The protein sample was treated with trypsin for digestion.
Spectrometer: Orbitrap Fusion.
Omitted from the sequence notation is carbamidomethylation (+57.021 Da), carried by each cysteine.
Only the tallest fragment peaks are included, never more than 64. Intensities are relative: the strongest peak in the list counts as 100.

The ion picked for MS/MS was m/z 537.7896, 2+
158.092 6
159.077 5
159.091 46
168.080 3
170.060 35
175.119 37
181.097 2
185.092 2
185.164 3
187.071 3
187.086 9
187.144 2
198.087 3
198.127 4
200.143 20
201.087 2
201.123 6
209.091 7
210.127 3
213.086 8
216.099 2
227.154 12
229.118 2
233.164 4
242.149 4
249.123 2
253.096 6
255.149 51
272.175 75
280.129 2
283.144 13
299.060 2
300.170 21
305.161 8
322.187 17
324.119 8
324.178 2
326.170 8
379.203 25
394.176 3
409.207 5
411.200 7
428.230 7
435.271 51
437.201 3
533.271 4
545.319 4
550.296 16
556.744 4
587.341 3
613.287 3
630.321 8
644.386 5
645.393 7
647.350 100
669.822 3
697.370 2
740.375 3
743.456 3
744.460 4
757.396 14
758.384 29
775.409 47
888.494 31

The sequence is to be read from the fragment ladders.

For precursor m/z 537.7896 and charge 2+: neutral mass 1073.565 Da.

Series: y; read from: C-terminus; start: water plus a proton (19.018):
y1 175.119: +156.101 = R
y2 322.187: +147.068 = F
y3 435.271: +113.084 = L/I
y4 550.296: +115.025 = D
y5 647.350: +97.054 = P
y6 775.409: +128.059 = Q
y7 888.494: +113.085 = L/I
Subtract the last y ion from the whole peptide (MH+): 186.08 = W

b-ion series, N-terminus onward, starting at 1.007 (a proton):
b2 300.170: +299.163 = possibly L/I + W (order not shown)
b3 428.230: +128.060 = Q

matched_peptide = WLQPDLFR; calculated_mass = 1073.566 Da. Note that the steps do not separate L from I.

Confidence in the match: 0.99
Explained peaks:
175.119 y1
322.187 y2
435.271 y3
550.296 y4
647.350 y5
324.178 y5^2
775.409 y6
888.494 y7
300.170 b2
428.230 b3
158.092 y1-17
305.161 y2-17
533.271 y4-17
630.321 y5-17
757.396 y6-18
758.384 y6-17
379.203 y6-18^2
411.200 b3-17
272.175 a2
185.092 PD-28 internal
201.123 DL-28 internal
213.086 PD internal
229.118 DL internal
242.149 LQ internal
326.170 PDL internal
159.091 imm W
Likely also present: GASLVVWAIR, charge 2, m/z 536.32; its peaks: b3 216.099, y4 545.319, y5 644.386, y6 743.456